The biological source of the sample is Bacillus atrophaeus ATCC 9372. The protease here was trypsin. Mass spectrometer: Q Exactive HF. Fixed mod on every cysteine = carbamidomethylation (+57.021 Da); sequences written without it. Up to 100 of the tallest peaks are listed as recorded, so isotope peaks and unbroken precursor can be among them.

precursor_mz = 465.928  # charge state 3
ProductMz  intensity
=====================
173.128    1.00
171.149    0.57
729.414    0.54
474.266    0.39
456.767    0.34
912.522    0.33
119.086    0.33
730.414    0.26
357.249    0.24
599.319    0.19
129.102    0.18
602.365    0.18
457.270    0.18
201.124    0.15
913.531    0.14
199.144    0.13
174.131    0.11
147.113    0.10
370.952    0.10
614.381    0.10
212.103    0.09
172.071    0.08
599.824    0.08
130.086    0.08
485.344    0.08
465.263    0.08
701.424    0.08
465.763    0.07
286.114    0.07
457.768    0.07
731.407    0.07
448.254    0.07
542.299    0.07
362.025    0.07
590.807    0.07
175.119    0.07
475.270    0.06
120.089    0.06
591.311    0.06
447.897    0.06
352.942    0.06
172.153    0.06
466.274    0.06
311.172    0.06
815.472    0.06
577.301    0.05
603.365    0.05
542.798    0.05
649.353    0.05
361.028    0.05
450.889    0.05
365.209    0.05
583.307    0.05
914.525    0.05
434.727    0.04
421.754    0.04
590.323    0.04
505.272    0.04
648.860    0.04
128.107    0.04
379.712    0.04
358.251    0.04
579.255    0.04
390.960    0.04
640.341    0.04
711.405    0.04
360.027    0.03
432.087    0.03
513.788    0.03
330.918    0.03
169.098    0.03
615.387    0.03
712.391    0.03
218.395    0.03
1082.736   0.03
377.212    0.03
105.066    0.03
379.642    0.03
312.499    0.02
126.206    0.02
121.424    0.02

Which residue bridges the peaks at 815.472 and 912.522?
Gap of 97.050 observed, consistent with residue mass 97.053 for proline (P).

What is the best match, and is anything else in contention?
VVNGNPNVKPTTR
Confidence: very high

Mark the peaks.
y1+ (175.119); y3+ (377.212); y4+ (474.266); y5+ (602.365); y6+ (701.424); y7+ (815.472); y8+ (912.522); y8++ (456.767); y9++ (513.788); y10++ (542.299); y11++ (599.319); y12++ (648.860); b2+ (199.144); y8-NH3++ (448.254); y9-NH3++ (505.272); y11-H2O++ (590.323); y11-NH3++ (590.807); y12-NH3++ (640.341); a2+ (171.149); int. NGN (286.114); int. PNV (311.172); a2+ isotope (172.153); y8++ isotope (457.270); y8++ 2nd isotope (457.768); y4+ isotope (475.270); y10++ isotope (542.798); y11-NH3++ isotope (591.311); y11++ isotope (599.824); y5+ isotope (603.365); y8+ isotope (913.531)